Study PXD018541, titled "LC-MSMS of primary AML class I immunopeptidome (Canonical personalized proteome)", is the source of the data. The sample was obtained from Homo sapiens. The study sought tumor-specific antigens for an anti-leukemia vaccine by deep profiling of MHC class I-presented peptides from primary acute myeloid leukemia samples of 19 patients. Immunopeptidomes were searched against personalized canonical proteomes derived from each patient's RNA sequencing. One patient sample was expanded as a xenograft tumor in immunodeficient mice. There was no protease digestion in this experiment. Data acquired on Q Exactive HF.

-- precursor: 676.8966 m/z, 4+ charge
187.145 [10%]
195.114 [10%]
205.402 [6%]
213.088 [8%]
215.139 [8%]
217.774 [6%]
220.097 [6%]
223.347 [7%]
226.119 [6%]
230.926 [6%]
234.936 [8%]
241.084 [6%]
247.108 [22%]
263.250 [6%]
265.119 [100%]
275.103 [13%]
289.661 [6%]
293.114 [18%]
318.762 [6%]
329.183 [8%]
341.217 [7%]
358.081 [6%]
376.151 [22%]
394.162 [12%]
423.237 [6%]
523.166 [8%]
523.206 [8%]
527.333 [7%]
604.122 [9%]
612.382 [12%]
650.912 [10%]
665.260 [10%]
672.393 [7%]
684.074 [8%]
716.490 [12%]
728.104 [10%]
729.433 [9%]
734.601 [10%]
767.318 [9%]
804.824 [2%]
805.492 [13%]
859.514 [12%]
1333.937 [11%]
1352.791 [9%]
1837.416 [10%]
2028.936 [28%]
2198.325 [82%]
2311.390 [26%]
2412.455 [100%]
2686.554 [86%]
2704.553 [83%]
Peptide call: EYTINIHKRIHGVGFKKRAPRAL [0.60]
Measured neutral mass: 2703.557 Da
Marked peaks:
internal TI-CO	187.145
internal TI	215.139
a2	265.119
b2-H2O	275.103
b2	293.114
internal TIN	329.183
internal INI	341.217
b3-H2O	376.151
b3	394.162
y5	527.333
prec-H2O^4+	672.393
y21^3+	804.824
prec^2+	1352.791
y19	2198.325
y20	2311.390
y21	2412.455
prec	2704.553